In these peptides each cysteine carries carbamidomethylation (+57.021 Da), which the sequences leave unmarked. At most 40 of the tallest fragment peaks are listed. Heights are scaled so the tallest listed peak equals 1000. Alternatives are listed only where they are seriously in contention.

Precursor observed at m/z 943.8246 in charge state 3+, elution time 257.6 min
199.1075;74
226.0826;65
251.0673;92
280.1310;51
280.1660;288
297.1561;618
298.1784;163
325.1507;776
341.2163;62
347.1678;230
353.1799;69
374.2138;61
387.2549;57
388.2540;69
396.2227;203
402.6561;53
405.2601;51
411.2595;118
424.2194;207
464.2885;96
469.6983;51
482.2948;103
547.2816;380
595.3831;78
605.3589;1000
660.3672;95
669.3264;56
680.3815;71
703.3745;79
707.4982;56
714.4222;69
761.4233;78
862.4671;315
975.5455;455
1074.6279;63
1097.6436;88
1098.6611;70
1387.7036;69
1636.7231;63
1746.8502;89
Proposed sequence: Q[+0.9840]NVVPTVLALGSDVDMDVLTTLSLGDR (0.80); QN[+0.9840]VVPTVLALGSDVDMDVLTTLSLGDR (0.10)
From protein: Collagen alpha-2(VI) chain (COL6A2, P12110); Location: 967-993; Protein's organism: Homo sapiens
Assigned peaks (top candidate): [(325.1507, "b3-H2O"), (975.5455, "y9"), (547.2816, "y5"), (862.4671, "y8"), (280.1660, "VPT-H2O internal"), (347.1678, "y3"), (424.2194, "b4-H2O"), (298.1784, "VPT internal"), (411.2595, "PTVL internal"), (482.2948, "PTVLA internal"), (660.3672, "y6"), (761.4233, "y7"), (595.3831, "PTVLAL internal"), (226.0826, "b2-H2O"), (1074.6279, "y10")]

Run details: The biological source of the sample is Homo sapiens. Conditions of this sample: material: colon mucosa biopsy; clinical group: rheumatoid arthritis, gastrointestinal healthy; method: label-free LC-MS/MS, Q Exactive Plus, positive DDA. Peptides were generated by digestion with trypsin. Fragmentation mode: HCD.